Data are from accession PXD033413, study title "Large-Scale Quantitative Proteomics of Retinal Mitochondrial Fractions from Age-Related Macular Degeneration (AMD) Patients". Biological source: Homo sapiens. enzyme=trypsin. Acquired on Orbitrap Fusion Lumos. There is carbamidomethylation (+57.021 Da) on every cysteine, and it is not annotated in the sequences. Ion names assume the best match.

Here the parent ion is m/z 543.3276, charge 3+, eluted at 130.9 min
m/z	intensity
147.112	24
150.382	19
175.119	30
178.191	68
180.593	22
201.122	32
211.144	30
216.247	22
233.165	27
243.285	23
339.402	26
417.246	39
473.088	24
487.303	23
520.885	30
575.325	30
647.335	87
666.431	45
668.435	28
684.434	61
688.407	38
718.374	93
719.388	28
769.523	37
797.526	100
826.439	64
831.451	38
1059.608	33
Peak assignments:
175.119: y1 +R
417.246: y3 +IE
647.335: y5 +TE
718.374: y6 +A
831.451: y7 +L
684.434: b6
797.526: b7 +L
666.431: b6-H2O
201.122: int LS
Match: RTLLLSLLATEIER
How sure: probable, 90%
PTMs: none
Formula: C72H130N20O22
Share of listed intensity explained: 47%
Taxon: Homo sapiens
Precursor neutral mass: 1626.961 Da
Residues whose order the peaks leave open: R1-S6, T10-E11, I12-E13